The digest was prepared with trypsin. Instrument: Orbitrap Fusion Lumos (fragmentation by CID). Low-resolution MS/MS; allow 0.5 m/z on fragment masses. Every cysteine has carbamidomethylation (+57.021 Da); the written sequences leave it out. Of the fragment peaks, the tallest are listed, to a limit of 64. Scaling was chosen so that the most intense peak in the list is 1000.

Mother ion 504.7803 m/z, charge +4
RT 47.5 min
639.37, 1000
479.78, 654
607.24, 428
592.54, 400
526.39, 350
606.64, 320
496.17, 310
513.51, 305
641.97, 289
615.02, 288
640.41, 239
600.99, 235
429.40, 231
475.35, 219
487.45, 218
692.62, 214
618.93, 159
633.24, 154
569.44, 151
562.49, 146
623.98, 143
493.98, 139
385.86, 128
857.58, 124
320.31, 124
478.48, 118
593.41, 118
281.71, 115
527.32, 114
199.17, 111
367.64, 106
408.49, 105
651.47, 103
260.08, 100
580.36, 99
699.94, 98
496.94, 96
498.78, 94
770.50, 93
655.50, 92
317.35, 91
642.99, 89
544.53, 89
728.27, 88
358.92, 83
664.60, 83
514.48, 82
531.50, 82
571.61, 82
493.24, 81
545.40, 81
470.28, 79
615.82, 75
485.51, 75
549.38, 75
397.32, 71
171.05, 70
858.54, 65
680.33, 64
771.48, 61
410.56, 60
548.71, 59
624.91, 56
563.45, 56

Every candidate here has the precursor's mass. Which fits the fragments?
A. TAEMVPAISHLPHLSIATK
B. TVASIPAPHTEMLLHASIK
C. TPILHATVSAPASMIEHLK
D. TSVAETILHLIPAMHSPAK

C - TPILHATVSAPASMIEHLK.

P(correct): 0.99
Assigned peaks:
m/z 171.05: a2
m/z 199.17: b2
m/z 260.08: y2
m/z 281.71: b5 2+
m/z 317.35: b6 2+
m/z 397.32: y3
m/z 487.45: b10-H2O 2+
m/z 496.17: b10 2+
m/z 513.51: y9 2+
m/z 526.39: y4
m/z 527.32: y4 13C
m/z 548.71: y10 2+
m/z 562.49: b5
m/z 563.45: b5 13C
m/z 571.61: b12-H2O 2+
m/z 580.36: b12 2+
m/z 592.54: y11 2+
m/z 615.02: b13-H2O 2+
m/z 623.98: b13 2+
m/z 639.37: y5
m/z 640.41: y5 13C
m/z 641.97: y12 2+
m/z 692.62: y13 2+
m/z 728.27: y14 2+
m/z 770.50: y6
m/z 857.58: y7
m/z 858.54: y7 13C